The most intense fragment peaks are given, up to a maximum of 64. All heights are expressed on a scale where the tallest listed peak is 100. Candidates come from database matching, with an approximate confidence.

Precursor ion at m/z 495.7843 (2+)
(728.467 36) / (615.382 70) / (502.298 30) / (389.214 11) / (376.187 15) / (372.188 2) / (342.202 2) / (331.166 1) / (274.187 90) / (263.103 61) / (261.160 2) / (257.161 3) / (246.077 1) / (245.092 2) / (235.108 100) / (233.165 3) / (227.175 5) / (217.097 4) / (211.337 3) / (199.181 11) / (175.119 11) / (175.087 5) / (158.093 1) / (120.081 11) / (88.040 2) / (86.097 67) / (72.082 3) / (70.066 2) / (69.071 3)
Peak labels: 72.082 (immonium V) | 86.097 (immonium L/I) | 88.040 (a1) | 120.081 (immonium F) | 158.093 (y1-NH3) | 175.119 (y1) | 199.181 (internal IL-CO) | 227.175 (internal IL) | 233.165 (internal FI-CO) | 235.108 (a2) | 245.092 (b2-H2O) | 257.161 (y2-NH3) | 261.160 (internal FI) | 263.103 (b2) | 274.187 (y2) | 342.202 (internal LLD) | 372.188 (y3-NH3) | 376.187 (b3) | 389.214 (y3) | 502.298 (y4) | 615.382 (y5) | 728.467 (y6)
Likeliest peptide: DFILLDVR
Certainty: 0.99
Modified residues: none
Precursor error: -0.5 ppm
Explained intensity: 97%
Bonds covered: 6 of 7
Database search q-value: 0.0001
Measured neutral mass: 989.554 Da
Order not fixed by the main ion series: D1-F2

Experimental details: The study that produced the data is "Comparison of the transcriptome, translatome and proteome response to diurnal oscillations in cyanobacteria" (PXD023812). The sample comes from Synechocystis sp. PCC 6803 substr. GT-I. Digestion: trypsin. Recorded with HCD fragmentation (instrument: Q Exactive HF).